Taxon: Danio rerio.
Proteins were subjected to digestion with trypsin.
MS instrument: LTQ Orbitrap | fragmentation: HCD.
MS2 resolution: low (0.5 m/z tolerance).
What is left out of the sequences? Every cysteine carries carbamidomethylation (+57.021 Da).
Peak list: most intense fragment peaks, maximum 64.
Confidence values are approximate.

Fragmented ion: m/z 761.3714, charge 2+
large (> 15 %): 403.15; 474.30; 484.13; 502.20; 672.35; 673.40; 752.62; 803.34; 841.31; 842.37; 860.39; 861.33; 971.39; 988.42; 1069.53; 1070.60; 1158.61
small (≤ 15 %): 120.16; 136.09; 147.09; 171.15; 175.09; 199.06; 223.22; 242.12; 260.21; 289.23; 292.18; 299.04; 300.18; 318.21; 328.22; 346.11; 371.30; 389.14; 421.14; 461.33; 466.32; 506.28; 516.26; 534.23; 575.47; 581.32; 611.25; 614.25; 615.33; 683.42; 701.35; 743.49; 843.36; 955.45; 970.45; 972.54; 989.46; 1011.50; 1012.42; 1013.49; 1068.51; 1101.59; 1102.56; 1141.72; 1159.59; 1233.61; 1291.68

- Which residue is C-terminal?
  K, that is, lysine.

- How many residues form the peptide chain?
  The peptide has 15 residues.

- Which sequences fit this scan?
  ESFGLQGMPNSGGLK (0.99)

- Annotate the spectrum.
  {"120.16": "imm. F", "147.09": "y1", "199.06": "b2-H2O", "242.12": "y2-H2O", "260.21": "y2", "300.18": "y3-NH3", "346.11": "b3-H2O", "403.15": "b4-H2O", "421.14": "b4", "461.33": "y5", "506.28": "a5", "516.26": "b5-H2O", "534.23": "b5", "575.47": "y6", "672.35": "y7", "673.40": "y7 13C", "701.35": "b7-H2O", "752.62": "precursor-H2O++", "803.34": "y8", "842.37": "y9-H2O", "860.39": "y9", "861.33": "y9 13C", "970.45": "y10-H2O", "971.39": "y10-NH3", "972.54": "y10-NH3 13C", "988.42": "y10", "989.46": "y10 13C", "1101.59": "y11", "1102.56": "y11 13C", "1158.61": "y12", "1159.59": "y12 13C"}